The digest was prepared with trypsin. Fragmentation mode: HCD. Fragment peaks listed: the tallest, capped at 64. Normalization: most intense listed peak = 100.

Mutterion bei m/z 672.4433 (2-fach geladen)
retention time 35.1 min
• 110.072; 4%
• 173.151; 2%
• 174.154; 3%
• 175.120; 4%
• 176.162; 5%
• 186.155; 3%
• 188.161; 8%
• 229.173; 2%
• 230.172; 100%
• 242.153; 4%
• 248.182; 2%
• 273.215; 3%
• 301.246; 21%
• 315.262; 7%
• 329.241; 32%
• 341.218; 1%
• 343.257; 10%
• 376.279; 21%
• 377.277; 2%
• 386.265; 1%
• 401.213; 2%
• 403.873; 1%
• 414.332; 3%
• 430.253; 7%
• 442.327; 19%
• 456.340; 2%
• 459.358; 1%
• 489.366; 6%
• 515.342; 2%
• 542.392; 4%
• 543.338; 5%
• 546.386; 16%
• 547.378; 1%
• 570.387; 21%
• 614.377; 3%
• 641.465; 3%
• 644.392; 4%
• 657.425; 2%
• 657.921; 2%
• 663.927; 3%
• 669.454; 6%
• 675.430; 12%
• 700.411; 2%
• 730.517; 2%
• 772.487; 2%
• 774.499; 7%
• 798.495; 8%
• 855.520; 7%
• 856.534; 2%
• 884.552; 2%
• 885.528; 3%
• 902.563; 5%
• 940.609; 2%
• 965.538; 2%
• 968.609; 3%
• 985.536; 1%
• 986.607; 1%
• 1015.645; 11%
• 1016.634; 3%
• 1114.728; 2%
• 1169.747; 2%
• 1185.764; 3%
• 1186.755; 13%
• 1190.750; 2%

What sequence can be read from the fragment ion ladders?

The neutral mass of the precursor (m/z 672.4433, 2+) is 1342.872 Da.

The y series goes from the C-terminus, and its starting value is water plus a proton (19.018):
y1 376.279: +357.261 = K(+229.16)
y2 489.366: +113.087 = L/I
y3 546.386: +57.020 = G
y4 675.430: +129.044 = E
y5 774.499: +99.069 = V
y6 902.563: +128.064 = Q
y7 1015.645: +113.082 = L/I
The last y ion falls 328.23 short of MH+, which corresponds to V with the terminal +229.16

For the b series, read from the N-terminus and start from a proton (1.007):
b1 329.241: +328.234 = V with the terminal +229.16
b2 442.327: +113.086 = L/I
b3 570.387: +128.060 = Q
b4 669.454: +99.067 = V
b5 798.495: +129.041 = E
b6 855.520: +57.025 = G
b7 968.609: +113.089 = L/I
From: last b ion; to: whole peptide (MH+ - H2O); difference: 357.26 = K(+229.16)

The matched peptide is (+229.16)-VLQVEGLK(+229.16), calculated mass 1342.859 Da. The ladders do not distinguish L from I.

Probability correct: 0.99
Peak annotations: whole tag = 230.172; int LQ = 242.153; a1 = 301.246; b1 = 329.241; y1 = 376.279; a2 = 414.332; b2 = 442.327; y2 = 489.366; a3 = 542.392; y3 = 546.386; b3 = 570.387; a4 = 641.465; y4-H2O = 657.425; p-NH3^2+ = 663.927; b4 = 669.454; y4 = 675.430; y5 = 774.499; b5 = 798.495; b6 = 855.520; y6-H2O = 884.552; y6-NH3 = 885.528; y6 = 902.563; a7 = 940.609; b7 = 968.609; y7 = 1015.645